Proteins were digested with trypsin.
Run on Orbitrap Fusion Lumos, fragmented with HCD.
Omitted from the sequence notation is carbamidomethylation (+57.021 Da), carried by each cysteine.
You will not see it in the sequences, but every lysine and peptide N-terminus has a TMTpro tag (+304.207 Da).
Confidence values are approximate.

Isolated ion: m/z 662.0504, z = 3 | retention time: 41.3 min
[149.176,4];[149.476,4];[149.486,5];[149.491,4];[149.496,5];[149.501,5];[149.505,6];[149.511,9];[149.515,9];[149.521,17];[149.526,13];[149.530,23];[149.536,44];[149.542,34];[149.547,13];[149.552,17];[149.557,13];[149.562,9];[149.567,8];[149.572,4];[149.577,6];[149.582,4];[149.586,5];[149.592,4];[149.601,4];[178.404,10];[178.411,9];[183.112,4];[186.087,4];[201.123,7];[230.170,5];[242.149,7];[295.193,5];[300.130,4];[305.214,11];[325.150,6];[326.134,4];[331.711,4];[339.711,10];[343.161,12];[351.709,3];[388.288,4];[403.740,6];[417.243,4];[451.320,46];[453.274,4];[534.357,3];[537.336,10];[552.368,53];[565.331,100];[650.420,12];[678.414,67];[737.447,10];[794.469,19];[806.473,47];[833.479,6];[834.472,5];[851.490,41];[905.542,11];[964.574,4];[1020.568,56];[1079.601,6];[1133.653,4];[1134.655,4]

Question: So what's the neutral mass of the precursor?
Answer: It comes to 1983.129 Da, via (m/z − 1.00728) × 3.

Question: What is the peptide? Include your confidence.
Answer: PYIQVDIGGGQTK (confident)

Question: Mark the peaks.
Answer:
b2 565.331
b3 678.414
b6 1020.568
y2 552.368
b4 806.473
y1 451.320
y6 851.490
y5 794.469
QVD internal 343.161
a3 650.420
tag ion 305.214
b5 905.542
y4 737.447
a2 537.336
IQ internal 242.149
y8 1079.601
y6-H2O 833.479
y6-NH3 834.472
y7 964.574
b7 isotope 1134.655
GQ internal 186.087
b7 1133.653
y3-H2O 2+ 331.711
GGGQ internal 300.130
y6-H2O 2+ 417.243
y2-H2O 534.357

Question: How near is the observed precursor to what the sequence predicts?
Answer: theoretical_mz=662.0502; error=+0.4 ppm.

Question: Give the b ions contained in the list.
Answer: b2, b3, b4, b5, b6 and b7.